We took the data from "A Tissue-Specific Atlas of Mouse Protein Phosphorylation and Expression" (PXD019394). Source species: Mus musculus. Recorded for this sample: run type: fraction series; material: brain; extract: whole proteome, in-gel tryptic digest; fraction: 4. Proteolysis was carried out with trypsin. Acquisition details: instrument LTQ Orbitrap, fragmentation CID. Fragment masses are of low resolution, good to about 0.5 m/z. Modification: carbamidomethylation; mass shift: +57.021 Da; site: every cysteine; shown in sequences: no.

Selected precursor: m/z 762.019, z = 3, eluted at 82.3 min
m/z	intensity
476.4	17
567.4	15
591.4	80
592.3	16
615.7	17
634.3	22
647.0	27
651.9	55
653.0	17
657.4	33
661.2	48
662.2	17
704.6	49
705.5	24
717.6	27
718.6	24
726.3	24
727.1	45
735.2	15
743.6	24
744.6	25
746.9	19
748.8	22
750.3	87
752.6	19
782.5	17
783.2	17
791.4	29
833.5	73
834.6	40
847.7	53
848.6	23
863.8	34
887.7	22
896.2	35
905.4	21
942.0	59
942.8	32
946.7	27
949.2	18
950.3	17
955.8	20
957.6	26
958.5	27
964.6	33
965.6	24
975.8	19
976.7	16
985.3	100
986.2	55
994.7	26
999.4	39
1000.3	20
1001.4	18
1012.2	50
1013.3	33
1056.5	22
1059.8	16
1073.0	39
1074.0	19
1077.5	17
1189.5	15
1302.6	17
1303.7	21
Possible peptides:
- EWPQHWPDMLMELDTLSR 99%
Modified residues: none; Chemical formula: C102H150N26O30S2; Backbone bonds with an ion: 8 of 17; Species: Mus musculus; Stretches of unproven order: E1-W2, P3-L10, S17-R18
What each peak is:
- y_4, 476.4
- y_5, 591.4
- y_6, 704.6
- y_7, 833.5
- y_8, 964.6
- y_16 2+, 985.3
- y_16 3+, 657.4
- b_10 2+, 661.2
- b_11 2+, 726.3
- b_13 2+, 847.7
- b_14 2+, 905.4
- b_15 2+, 955.8
- b_16 2+, 1012.2
- b_11-H2O 2+, 717.6
- b_14-H2O 2+, 896.2
- y_5 M+1, 592.3
- y_6 M+1, 705.5
- y_7 M+1, 834.6
- y_8 M+1, 965.6